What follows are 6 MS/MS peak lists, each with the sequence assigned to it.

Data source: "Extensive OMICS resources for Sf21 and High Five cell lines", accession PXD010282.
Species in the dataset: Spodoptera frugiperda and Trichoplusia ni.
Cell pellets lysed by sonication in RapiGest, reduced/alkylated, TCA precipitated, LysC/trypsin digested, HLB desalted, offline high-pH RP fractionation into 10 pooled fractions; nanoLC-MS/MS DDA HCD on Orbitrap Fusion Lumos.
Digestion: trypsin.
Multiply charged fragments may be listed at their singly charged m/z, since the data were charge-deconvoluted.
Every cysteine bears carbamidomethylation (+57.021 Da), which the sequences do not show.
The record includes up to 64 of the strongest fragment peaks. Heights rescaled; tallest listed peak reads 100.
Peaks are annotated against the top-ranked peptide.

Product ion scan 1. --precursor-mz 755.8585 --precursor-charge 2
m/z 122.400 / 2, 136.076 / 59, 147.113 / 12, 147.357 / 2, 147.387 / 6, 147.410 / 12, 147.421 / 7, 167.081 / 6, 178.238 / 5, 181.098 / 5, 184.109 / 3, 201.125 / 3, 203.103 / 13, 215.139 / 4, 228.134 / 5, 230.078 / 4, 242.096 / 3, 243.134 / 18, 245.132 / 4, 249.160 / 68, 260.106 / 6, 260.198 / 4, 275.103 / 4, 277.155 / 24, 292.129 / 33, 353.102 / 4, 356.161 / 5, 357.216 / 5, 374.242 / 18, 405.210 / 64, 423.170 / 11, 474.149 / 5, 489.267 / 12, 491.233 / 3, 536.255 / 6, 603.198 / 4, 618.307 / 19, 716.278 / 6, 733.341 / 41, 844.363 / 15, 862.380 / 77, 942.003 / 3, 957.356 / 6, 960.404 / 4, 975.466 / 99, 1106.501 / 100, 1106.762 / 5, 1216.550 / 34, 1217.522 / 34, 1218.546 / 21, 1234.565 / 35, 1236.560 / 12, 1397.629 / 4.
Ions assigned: y1 +K at 147.113, y2 +I at 260.198, y3 +N at 374.242, y4 +D at 489.267, y5 +E at 618.307, y6 +D at 733.341, y7 +E at 862.380, y8 +L at 975.466, y9 +M at 1106.501, y10 +Q at 1234.565, y11 +Y at 1397.629, b2 +IY at 277.155, b3 +Q at 405.210, b4 +M at 536.255, y3-NH3 at 357.216, y7-H2O at 844.363, y10-H2O at 1216.550, a2 at 249.160, internal-LE-CO at 215.139, internal-NI at 228.134, internal-DN at 230.078, internal-LE at 243.134, internal-ML at 245.132, internal-QM at 260.106, internal-YQ at 292.129, internal-YQM at 423.170, internal-DEDN at 474.149, Y immonium at 136.076
Candidate: IYQMLEDEDNIK
Confidence: 99%
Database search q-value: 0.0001 | Source protein: alpha-1,2-Mannosidase (LOC113508487, A0A7E5X3X8)

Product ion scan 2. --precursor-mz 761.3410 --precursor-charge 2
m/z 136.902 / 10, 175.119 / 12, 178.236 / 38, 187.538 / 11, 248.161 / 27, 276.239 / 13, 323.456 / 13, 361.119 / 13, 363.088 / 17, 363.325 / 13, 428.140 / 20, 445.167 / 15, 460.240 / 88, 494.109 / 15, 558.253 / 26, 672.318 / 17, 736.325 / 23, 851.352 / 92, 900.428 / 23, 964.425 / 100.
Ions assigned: y2 +TK at 248.161, y4 +PD at 460.240, y6 +EM(+15.99) at 736.325, y7 +D at 851.352, y8 +L at 964.425, b4 at 445.167, b5 +L at 558.253, y6-CH4SO at 672.318, y8-CH4SO at 900.428, b4-NH3 at 428.140
Candidate: TDNNLLDEM(+15.99)PDTK
Confidence: 99%
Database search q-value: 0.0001

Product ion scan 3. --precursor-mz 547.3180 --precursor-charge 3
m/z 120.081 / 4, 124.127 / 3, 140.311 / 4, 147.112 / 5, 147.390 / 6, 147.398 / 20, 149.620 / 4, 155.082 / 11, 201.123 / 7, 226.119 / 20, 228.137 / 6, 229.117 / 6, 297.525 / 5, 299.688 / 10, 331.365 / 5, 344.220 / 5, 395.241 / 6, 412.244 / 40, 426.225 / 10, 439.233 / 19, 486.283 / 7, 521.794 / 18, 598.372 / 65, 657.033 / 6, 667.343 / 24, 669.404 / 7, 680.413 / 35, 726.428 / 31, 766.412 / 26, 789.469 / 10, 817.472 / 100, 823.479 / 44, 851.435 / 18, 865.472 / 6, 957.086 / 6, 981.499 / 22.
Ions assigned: y6 at 598.372, y6^2 at 299.688, y7 +A at 669.404, y8 +G at 726.428, y9 +P at 823.479, y9^2 at 412.244, b6 at 680.413, b7 +H at 817.472, b9^2 +PG at 486.283, b10^2 +A at 521.794, internal-PG at 155.082, internal-PGA at 226.119
Candidate: ALRPLEHPGAPAALAR
Confidence: 90%
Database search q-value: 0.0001 | Source protein: Uncharacterized protein LOC113508750 (LOC113508750, A0A7E5X346)

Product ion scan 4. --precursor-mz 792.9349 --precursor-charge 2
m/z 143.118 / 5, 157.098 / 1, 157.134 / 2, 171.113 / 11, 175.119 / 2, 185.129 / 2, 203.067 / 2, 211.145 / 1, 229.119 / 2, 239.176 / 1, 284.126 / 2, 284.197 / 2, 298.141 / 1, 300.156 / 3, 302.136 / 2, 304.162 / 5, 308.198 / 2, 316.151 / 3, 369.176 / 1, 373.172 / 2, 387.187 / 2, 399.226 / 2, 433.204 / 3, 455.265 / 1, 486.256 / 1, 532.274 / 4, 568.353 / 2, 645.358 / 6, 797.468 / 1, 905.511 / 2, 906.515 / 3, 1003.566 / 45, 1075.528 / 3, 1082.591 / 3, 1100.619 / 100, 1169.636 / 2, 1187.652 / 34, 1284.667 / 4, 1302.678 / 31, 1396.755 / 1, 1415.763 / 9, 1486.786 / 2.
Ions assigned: y1 +R at 175.119, y2 +E at 304.162, y3 +E at 433.204, y4 +V at 532.274, y5 +L at 645.358, y7 +LF at 905.511, b2 +VA at 171.113, b3 +L at 284.197, b4 +D at 399.226, b5 +S at 486.256, y9-NH3 at 1082.591, y12-H2O at 1396.755, a2 at 143.118
Candidate: VALDSPPLFLVEER
Confidence: 99%
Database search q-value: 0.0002 | Source protein: Baculoviral IAP repeat-containing protein 5 (LOC113494845, A0A7E5VLD9)

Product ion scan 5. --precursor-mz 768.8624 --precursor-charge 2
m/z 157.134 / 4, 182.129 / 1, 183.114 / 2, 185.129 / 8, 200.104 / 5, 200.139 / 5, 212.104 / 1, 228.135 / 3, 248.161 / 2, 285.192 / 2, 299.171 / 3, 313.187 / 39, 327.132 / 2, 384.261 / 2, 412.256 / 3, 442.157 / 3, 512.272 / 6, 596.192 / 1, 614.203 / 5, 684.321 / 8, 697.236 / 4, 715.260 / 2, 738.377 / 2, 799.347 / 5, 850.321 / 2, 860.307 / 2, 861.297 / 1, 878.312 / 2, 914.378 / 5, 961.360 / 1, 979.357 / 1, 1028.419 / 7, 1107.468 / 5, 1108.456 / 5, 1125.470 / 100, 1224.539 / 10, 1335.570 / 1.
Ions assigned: y2 +TK at 248.161, y4 +TY at 512.272, y6 +GD at 684.321, y7 +D at 799.347, y8 +D at 914.378, y9 +N at 1028.419, y10 +P at 1125.470, y11 +V at 1224.539, b2 +IA at 185.129, b3 +Q at 313.187, b4 +V at 412.256, b7 +PND at 738.377, y10-H2O at 1107.468, y12-NH3 at 1335.570, a2 at 157.134, a3 at 285.192, a4 at 384.261, internal-AQ at 200.104, internal-QV-CO at 200.139, internal-PN at 212.104, internal-QV at 228.135, internal-AQV at 299.171, internal-PND at 327.132, internal-PNDD at 442.157, internal-PNDDGD at 614.203
Candidate: IAQVPNDDGDTYTK
Confidence: 99%
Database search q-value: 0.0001 | Source protein: DNA polymerase alpha subunit B (LOC113498921, A0A7E5W2Z9)

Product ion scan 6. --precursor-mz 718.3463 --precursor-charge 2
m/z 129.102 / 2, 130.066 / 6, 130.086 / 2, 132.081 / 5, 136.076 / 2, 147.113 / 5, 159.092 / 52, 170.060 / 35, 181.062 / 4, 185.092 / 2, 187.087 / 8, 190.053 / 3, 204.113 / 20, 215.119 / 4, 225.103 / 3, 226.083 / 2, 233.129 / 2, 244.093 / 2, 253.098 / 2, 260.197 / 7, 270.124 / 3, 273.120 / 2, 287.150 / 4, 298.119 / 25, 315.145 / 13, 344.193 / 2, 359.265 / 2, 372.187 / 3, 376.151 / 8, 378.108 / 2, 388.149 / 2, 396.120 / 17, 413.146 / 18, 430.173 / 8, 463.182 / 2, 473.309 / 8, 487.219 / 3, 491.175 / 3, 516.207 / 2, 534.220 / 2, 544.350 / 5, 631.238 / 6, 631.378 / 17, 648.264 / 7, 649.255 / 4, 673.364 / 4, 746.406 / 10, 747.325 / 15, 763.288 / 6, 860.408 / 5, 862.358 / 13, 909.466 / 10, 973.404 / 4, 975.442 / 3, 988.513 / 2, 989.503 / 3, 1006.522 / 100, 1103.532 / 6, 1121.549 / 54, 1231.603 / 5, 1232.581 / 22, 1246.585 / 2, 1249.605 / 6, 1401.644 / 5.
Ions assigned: y1 +K at 147.113, y2 +I at 260.197, y3 +V at 359.265, y4 +N at 473.309, y5 +A at 544.350, y6 +S at 631.378, y7 +D at 746.406, y8 +Y at 909.466, y9 +P at 1006.522, y10 +D at 1121.549, y11 +Q at 1249.605, b2 +WQ at 315.145, b3 +D at 430.173, y1-H2O at 129.102, y1-NH3 at 130.086, y9-H2O at 988.513, y9-NH3 at 989.503, y10-H2O at 1103.532, y11-H2O at 1231.603, y11-NH3 at 1232.581, b2-NH3 at 298.119, b3-NH3 at 413.146, a2 at 287.150, internal-QD at 244.093, internal-SAN at 273.120, internal-SANV at 372.187, internal-DPY at 376.151, internal-DSAN at 388.149, internal-PYDS at 463.182, internal-DPYD at 491.175, internal-PYDSA at 534.220, internal-PYDSAN at 648.264, Y immonium at 136.076, W immonium at 159.092
Candidate: WQDPYDSANVIK
Confidence: 99%
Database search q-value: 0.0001 | Source protein: 39S ribosomal protein L13, mitochondrial (LOC113504948, A0A7E5WSJ0)